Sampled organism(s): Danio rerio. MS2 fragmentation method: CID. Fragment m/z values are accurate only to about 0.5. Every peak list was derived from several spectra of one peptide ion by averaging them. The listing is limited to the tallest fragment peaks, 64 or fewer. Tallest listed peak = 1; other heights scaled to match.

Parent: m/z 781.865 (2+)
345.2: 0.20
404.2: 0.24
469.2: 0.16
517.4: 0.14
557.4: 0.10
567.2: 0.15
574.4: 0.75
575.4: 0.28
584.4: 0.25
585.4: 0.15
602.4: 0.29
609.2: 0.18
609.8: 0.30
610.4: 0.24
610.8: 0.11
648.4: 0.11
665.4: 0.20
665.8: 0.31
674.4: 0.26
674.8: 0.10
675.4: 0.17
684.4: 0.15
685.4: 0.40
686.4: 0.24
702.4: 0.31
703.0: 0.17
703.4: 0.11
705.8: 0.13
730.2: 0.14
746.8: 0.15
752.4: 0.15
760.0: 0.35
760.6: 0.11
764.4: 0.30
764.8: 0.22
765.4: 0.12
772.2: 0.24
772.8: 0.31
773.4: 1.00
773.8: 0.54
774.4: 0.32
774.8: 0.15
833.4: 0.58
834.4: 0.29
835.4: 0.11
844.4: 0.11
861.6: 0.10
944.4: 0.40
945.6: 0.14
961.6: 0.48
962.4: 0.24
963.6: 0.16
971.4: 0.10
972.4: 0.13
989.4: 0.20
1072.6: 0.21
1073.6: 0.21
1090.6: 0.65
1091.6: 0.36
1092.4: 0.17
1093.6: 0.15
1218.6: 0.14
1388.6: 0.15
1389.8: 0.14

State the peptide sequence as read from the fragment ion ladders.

Given a precursor m/z of 781.865 and a charge of 2+, the neutral mass equals 1561.715 Da.

y ions read from the C-terminal end; the starting point is water plus a proton (19.018):
y? 404.2: +385.2 = a gap, not read here
y? 517.4: +113.2 = L/I
y? 574.4: +57.0 = G
y? 702.4: +128.0 = K/Q
y? 833.4: +131.0 = M
y? 961.6: +128.2 = K/Q
y? 1090.6: +129.0 = E
y? 1218.6: +128.0 = K/Q
MH+ exceeds the last y ion by 344.1, corresponding to a gap, not read here

b series read N-terminus first; origin at a proton (1.007):
b? 345.2: +344.2 = a gap, not read here
b? 602.4: +257.2 = maybe A + W, or E + K/Q, or R + T; order not shown
b? 861.6: +259.2 = maybe C + R, or K/Q + M; order not shown
b? 989.4: +127.8 = K/Q
b? 1388.6: +399.2 = a gap, not read here
Subtract the last b ion from the whole peptide (MH+, less water): 156.1 = R

The complement of y 404.2 lies 229.1 from b 1388.6: maybe D + N, or K/Q + T; order not shown

These singly charged ions give only part of the sequence: [gap 344.2](K/Q)E(K/Q)M(K/Q)GL[gap 229.1]R. Any L could be I.

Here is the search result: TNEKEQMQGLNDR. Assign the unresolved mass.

TNE weighs 344.133, for the gap of 344.2.
ND weighs 229.070, for the gap of 229.1.
The whole peptide comes to 1561.715 Da, against 1561.715 measured.

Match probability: 99%
Explained peaks: 404.2 -> y3, 517.4 -> y4, 574.4 -> y5, 702.4 -> y6, 833.4 -> y7, 961.6 -> y8, 1090.6 -> y9, 1218.6 -> y10, 609.8 -> y10(2+), 674.4 -> y11(2+), 345.2 -> b3, 602.4 -> b5, 861.6 -> b7, 989.4 -> b8, 1388.6 -> b12, 557.4 -> y5-NH3, 684.4 -> y6-H2O, 685.4 -> y6-NH3, 1072.6 -> y9-H2O, 584.4 -> b5-H2O, 844.4 -> b7-NH3, 772.8 -> parent-H2O(2+), 773.8 -> parent-NH3(2+), 575.4 -> y5 iso1, 834.4 -> y7 iso1, 962.4 -> y8 iso1, 1091.6 -> y9 iso1